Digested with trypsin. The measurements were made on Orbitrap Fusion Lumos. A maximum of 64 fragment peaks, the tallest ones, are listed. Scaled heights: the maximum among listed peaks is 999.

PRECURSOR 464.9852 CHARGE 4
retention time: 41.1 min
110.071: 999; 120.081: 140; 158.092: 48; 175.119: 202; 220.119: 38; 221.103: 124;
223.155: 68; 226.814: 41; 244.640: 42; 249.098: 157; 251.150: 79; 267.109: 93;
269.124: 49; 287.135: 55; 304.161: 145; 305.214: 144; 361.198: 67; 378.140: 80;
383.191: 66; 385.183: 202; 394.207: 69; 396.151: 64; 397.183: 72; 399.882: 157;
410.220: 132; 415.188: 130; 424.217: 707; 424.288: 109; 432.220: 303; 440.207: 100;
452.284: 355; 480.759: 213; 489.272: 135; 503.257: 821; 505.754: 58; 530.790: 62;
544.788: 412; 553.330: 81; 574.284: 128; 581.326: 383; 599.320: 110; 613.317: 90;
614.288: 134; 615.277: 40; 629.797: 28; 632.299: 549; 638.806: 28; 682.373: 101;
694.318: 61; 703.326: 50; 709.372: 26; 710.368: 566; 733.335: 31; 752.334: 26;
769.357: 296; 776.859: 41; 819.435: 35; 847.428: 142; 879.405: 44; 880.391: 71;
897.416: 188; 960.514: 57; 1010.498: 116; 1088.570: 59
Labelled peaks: y_1 = 175.119 | y_2 = 304.161 | y_3 = 432.220 | y_4 = 503.257 | y_5 = 632.299 | y_6 = 769.357 | y_6(2+) = 385.183 | y_7 = 897.416 | y_8 = 1010.498 | y_8(2+) = 505.754 | y_9(2+) = 574.284 | y_9(3+) = 383.191 | y_10(2+) = 638.806 | y_11(2+) = 703.326 | b_1 = 452.284 | b_2 = 581.326 | b_3 = 710.368 | b_4 = 847.428 | b_4(2+) = 424.217 | b_5 = 960.514 | b_5(2+) = 480.759 | b_6 = 1088.570 | b_6(2+) = 544.788 | b_7(2+) = 613.317 | y_1-NH3 = 158.092 | y_2-NH3 = 287.135 | y_5-H2O = 614.288 | y_5-NH3 = 615.277 | y_6-NH3 = 752.334 | y_7-H2O = 879.405 | y_7-NH3 = 880.391 | y_7-H2O(2+) = 440.207 | y_10-H2O(2+) = 629.797 | y_11-H2O(2+) = 694.318 | a_1 = 424.288 | a_2 = 553.330 | a_3 = 682.373 | a_4 = 819.435 | int(HL-CO) = 223.155 | int(EH-H2O) = 249.098 | int(HL) = 251.150 | int(EH) = 267.109 | int(EEH-H2O) = 378.140 | int(EEH) = 396.151 | H immonium = 110.071 | F immonium = 120.081 | intact tag = 305.214
Best hit: (+304.21)-FEEHLQHEAQER
Confidence in the match: 0.99
Modified residues: a TMTpro tag on the N-terminus | Calculated monoisotopic mass: 1855.9138 Da | Precursor mass error: -1.1 ppm | Bonds covered: 11 of 11 | Neutral mass: 1855.912 Da